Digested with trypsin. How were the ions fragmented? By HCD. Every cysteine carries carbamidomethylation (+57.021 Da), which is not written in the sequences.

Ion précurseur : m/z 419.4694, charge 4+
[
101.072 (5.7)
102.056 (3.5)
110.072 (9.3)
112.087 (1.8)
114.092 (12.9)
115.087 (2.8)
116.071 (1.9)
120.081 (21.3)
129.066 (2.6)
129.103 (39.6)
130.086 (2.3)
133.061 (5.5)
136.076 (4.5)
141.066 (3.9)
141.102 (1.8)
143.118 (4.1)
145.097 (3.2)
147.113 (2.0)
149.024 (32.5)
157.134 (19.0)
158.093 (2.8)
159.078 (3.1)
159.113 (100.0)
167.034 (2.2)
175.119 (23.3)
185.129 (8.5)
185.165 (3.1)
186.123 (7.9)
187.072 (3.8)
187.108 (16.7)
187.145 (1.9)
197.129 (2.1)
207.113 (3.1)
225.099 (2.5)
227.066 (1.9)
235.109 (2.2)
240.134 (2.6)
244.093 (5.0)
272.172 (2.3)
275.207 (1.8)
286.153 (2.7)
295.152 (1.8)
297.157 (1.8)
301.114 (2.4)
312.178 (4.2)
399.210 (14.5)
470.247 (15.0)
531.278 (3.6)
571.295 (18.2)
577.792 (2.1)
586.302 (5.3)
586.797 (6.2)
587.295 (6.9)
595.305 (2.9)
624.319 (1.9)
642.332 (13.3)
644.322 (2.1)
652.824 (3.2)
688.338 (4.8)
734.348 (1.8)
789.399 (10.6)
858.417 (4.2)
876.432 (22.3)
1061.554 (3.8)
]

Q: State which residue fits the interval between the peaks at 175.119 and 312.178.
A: The two peaks differ by 137.059; this matches histidine (H), residue mass 137.059.

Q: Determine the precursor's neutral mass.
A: 1673.848 Da [(m/z − 1.00728) × 4].

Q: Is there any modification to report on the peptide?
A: No, there is none to report.

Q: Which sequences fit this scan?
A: SVLADQGKSFATASHR
Confidence: 99%

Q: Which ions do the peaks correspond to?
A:
175.119 → y1
312.178 → y2
399.210 → y3
470.247 → y4
571.295 → y5
286.153 → y5++
642.332 → y6
789.399 → y7
876.432 → y8
1061.554 → y10
531.278 → y10++
595.305 → y11++
652.824 → y12++
688.338 → y13++
187.108 → b2
158.093 → y1-NH3
295.152 → y2-NH3
624.319 → y6-H2O
858.417 → y8-H2O
586.302 → y11-H2O++
586.797 → y11-NH3++
159.113 → a2
141.066 → internal AS-H2O
157.134 → internal LA-CO
159.078 → internal AS
185.129 → internal LA
186.123 → internal GK
187.072 → internal AD
207.113 → internal SF-CO
225.099 → internal SH
235.109 → internal SF
244.093 → internal DQ
301.114 → internal DQG
101.072 → immonium Q
110.072 → immonium H
112.087 → immonium R-NH3
120.081 → immonium F
587.295 → y11-NH3++ iso1

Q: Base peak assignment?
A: Assignment for m/z 159.113: a2, i.e. the first 2 residues (SV), charge 1+, minus CO.

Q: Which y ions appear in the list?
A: y1, y2, y3, y4, y5, y6, y7, y8, y10, y11, y12 and y13.